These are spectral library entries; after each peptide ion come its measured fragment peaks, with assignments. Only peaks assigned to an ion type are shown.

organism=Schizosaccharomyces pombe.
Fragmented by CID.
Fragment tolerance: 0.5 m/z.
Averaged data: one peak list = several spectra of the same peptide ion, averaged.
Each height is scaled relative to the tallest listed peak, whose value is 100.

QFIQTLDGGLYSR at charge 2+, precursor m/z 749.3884
* mz[262.20]=3 <y2>
* mz[389.20]=4 <b3>
* mz[425.30]=10 <y3>
* mz[499.40]=2 <b4-H2O>
* mz[555.40]=3 <y10++>
* mz[595.40]=5 <y5>
* mz[601.40]=6 <b5-NH3>
* mz[652.40]=28 <y6>
* mz[653.50]=5 <y6 13C>
* mz[713.50]=9 <b6-H2O>
* mz[740.40]=100 <prec-H2O++>
* mz[767.40]=27 <y7>
* mz[768.40]=6 <y7 13C>
* mz[828.40]=9 <b7-H2O>
* mz[846.40]=5 <b7>
* mz[880.50]=13 <y8>
* mz[943.40]=3 <b9-NH3>
* mz[981.50]=18 <y9>
* mz[982.40]=5 <y9 13C>
* mz[1055.60]=2 <b10-H2O>
* mz[1056.50]=4 <b10-NH3>
* mz[1073.60]=3 <b10>
* mz[1092.50]=4 <y10-NH3>
* mz[1109.60]=9 <y10>
* mz[1219.60]=3 <b11-NH3>
* mz[1222.60]=7 <y11>
* mz[1223.70]=3 <y11 13C>
Posterior probability: 0.99

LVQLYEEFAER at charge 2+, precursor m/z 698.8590
* mz[304.20]=16 <y2>
* mz[341.30]=20 <b3>
* mz[375.20]=23 <y3>
* mz[454.30]=16 <b4>
* mz[522.30]=37 <y4>
* mz[583.80]=70 <y9-H2O++>
* mz[592.90]=58 <y9++>
* mz[617.30]=26 <b5>
* mz[633.30]=7 <y5-H2O>
* mz[651.40]=40 <y5>
* mz[652.50]=7 <y5 13C>
* mz[746.40]=16 <b6>
* mz[762.40]=7 <y6-H2O>
* mz[780.40]=70 <y6>
* mz[781.40]=9 <y6 13C>
* mz[875.40]=19 <b7>
* mz[876.40]=6 <b7 13C>
* mz[925.50]=6 <y7-H2O>
* mz[943.40]=100 <y7>
* mz[944.50]=11 <y7 13C>
* mz[1022.40]=21 <b8>
* mz[1023.50]=5 <b8 13C>
* mz[1056.50]=55 <y8>
* mz[1057.40]=8 <y8 13C>
* mz[1093.50]=25 <b9>
* mz[1094.50]=5 <b9 13C>
* mz[1167.50]=6 <y9-NH3>
* mz[1184.50]=28 <y9>
* mz[1222.50]=16 <b10>
Posterior probability: 0.99

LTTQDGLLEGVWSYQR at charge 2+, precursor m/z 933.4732
* mz[466.30]=12 <y3>
* mz[553.30]=53 <y4>
* mz[554.30]=9 <y4 13C>
* mz[559.20]=9 <b5>
* mz[711.30]=10 <b7-H2O>
* mz[729.30]=9 <b7>
* mz[739.30]=100 <y5>
* mz[740.40]=25 <y5 13C>
* mz[826.60]=17 <y14++>
* mz[838.40]=11 <y6>
* mz[839.50]=4 <y6 13C>
* mz[842.40]=11 <b8>
* mz[843.30]=4 <b8 13C>
* mz[895.40]=88 <y7>
* mz[896.40]=27 <y7 13C>
* mz[953.40]=11 <b9-H2O>
* mz[1024.40]=59 <y8>
* mz[1025.50]=22 <y8 13C>
* mz[1028.40]=5 <b10>
* mz[1137.50]=53 <y9>
* mz[1138.60]=20 <y9 13C>
* mz[1250.60]=6 <y10>
* mz[1307.60]=33 <y11>
* mz[1308.60]=17 <y11 13C>
* mz[1313.60]=23 <b12>
* mz[1314.70]=11 <b12 13C>
* mz[1400.60]=8 <b13>
* mz[1422.60]=13 <y12>
* mz[1423.60]=7 <y12 13C>
* mz[1563.60]=4 <b14>
Posterior probability: 0.99